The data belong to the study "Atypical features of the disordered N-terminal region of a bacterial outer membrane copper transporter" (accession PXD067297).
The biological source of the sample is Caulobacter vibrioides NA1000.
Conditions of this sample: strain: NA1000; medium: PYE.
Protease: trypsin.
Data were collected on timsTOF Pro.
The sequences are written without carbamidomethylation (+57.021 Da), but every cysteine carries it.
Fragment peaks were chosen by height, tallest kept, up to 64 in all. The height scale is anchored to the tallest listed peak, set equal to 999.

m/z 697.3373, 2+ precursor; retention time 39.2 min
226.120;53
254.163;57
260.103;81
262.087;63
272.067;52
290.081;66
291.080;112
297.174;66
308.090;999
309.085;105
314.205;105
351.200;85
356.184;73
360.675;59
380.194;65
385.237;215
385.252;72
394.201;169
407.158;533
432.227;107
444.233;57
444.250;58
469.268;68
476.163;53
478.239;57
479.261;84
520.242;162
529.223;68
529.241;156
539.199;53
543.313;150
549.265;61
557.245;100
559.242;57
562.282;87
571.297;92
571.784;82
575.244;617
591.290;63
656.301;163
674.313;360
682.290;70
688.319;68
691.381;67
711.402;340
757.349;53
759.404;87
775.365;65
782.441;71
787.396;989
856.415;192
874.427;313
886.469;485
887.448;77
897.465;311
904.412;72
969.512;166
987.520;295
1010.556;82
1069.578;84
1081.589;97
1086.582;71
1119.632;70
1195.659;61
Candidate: TVPAGAYDVIVCE, probability 0.85
Mods: only the fixed ones | Error: +0.4 ppm | Intensity explained: 36% | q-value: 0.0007 | Taxon: Caulobacter vibrioides | Neutral mass: 1392.660 Da | Stretches of unproven order: T1-D8, C12-E13
Annotated peaks:
- 226.120: internal PAG
- 290.081: y2-H2O
- 308.090: y2
- 351.200: b4-H2O
- 407.158: y3
- 479.261: b6-H2O
- 520.242: y4
- 575.244: internal PAGAYD
- 757.349: b8-H2O
- 775.365: b8
- 856.415: b9-H2O
- 874.427: b9
- 987.520: b10
- 1086.582: b11